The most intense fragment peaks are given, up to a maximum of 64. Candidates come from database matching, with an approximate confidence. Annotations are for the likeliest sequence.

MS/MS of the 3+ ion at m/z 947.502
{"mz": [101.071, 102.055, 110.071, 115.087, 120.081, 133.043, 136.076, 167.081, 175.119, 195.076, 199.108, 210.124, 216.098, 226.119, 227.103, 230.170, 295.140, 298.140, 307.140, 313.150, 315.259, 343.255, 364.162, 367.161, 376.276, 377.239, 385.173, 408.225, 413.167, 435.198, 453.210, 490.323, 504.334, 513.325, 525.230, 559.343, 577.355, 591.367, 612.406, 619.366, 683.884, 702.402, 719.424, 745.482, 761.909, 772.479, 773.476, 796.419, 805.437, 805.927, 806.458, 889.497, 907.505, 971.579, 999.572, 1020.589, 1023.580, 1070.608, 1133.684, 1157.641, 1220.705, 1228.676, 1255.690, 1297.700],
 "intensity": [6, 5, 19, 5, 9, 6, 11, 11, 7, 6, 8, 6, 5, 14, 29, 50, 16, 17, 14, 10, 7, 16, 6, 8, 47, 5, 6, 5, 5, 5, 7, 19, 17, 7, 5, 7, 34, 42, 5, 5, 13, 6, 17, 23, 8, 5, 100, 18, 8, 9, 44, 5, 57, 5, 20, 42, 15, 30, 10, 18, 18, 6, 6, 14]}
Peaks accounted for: [(101.071, "imm(Q)"), (102.055, "imm(E)"), (120.081, "imm(F)"), (199.108, "PE-CO internal"), (216.098, "QS internal"), (226.119, "PQ internal"), (227.103, "PE internal"), (230.170, "intact tag"), (295.140, "PQS-H2O internal"), (298.140, "PEA internal"), (313.150, "PQS internal"), (315.259, "a1+"), (343.255, "b1+"), (376.276, "y1+"), (385.173, "PEAS internal"), (490.323, "b2+"), (504.334, "y2+"), (559.343, "b3-H2O+"), (577.355, "b3+"), (591.367, "y3+"), (702.402, "y4-NH3+"), (719.424, "y4+"), (745.482, "a5+"), (773.476, "b5+"), (806.458, "y5+"), (889.497, "y6-H2O+"), (907.505, "y6+"), (971.579, "a7+"), (999.572, "b7+"), (1020.589, "y7+"), (1070.608, "b8+"), (1133.684, "y8+"), (1157.641, "b9+"), (1220.705, "y9+"), (1228.676, "b10+"), (1297.700, "b11-H3PO4+")]
Interpretation: (tmt)-LFSPVPEASAS(ph)PQSLLTSQSQK(tmt) [99%]
PTMs: a TMT 6/10/11-plex tag on the N-terminus, phosphorylation on S11 and a TMT 6/10/11-plex tag on K22
Elemental formula: C117[13C]8H205N28[15N]2O42P
Intensity explained: 77%
Bond coverage: 17 of 21
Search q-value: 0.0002
Organism: Rattus norvegicus
Precursor neutral mass: 2839.484 Da

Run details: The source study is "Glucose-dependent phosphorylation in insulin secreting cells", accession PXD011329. Derived from Rattus norvegicus. Experimental condition: strain: INS-1E; material: cell lysate; medium: Krebs-Ringer bicarbonate HEPES buffer; extract: TiO2 phosphopeptide-enriched; multiplexed conditions: high glucose 16.7 mM and low glucose 2.5 mM at 5, 30 and 60 min. Proteins were digested with trypsin. MS/MS acquired on LTQ Orbitrap Elite.